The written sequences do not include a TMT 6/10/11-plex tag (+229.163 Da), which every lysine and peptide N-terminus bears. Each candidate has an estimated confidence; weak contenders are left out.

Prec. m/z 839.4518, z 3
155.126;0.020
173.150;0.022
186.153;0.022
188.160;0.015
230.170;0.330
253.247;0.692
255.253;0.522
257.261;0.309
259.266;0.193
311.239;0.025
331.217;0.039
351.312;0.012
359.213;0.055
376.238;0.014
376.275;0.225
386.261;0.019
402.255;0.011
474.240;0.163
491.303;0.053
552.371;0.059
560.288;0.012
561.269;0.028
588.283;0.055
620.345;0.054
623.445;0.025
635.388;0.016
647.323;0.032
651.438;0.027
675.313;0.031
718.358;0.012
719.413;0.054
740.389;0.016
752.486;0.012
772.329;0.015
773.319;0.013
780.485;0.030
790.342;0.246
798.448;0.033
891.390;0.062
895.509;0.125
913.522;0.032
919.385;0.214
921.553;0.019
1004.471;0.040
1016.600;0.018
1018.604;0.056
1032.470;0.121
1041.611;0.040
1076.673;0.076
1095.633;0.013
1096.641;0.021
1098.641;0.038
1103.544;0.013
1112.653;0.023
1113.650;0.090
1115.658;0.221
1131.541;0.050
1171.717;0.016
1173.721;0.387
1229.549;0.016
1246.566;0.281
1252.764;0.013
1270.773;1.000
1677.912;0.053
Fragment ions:
- 230.17: whole tag
- 331.22: a1+
- 359.21: b1+
- 376.28: y1+
- 474.24: b2+
- 491.30: y2+
- 552.37: internal PPK
- 560.29: a3+
- 588.28: b3+
- 620.35: y3+
- 647.32: a4+
- 651.44: internal PPKV
- 675.31: b4+
- 719.41: y4+
- 772.33: b5-H2O+
- 773.32: b5-NH3+
- 780.49: internal PPKVE
- 790.34: b5+
- 891.39: a6+
- 895.51: internal PPKVED
- 919.39: b6+
- 1004.47: a7+
- 1032.47: b7+
- 1076.67: y5+
- 1103.54: a8+
- 1131.54: b8+
- 1173.72: y6+
- 1229.55: b9-NH3+
- 1246.57: b9+
- 1252.76: y7-H2O+
- 1270.77: y7+
Assignment: EDNSDELVDPPKVEDK, 0.99
Modifications: only the fixed ones
Intensity explained: 59%
Backbone bonds with an ion: 15 of 15
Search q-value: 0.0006
Protein match: Endoplasmin homolog (KIW84_060072, A0A9D4VYL1)
Organism: Pisum sativum
Termini: one end was not made by the enzyme
Order not shown by the fragments: none

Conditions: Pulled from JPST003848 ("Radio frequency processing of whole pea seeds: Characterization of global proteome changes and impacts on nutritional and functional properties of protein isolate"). Sample from Lathyrus oleraceus subsp. oleraceus. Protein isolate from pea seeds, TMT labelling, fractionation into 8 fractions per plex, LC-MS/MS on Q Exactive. Conditions of this sample: material: seed protein isolate. Digestion protease: trypsin. The peptides were measured on Q Exactive.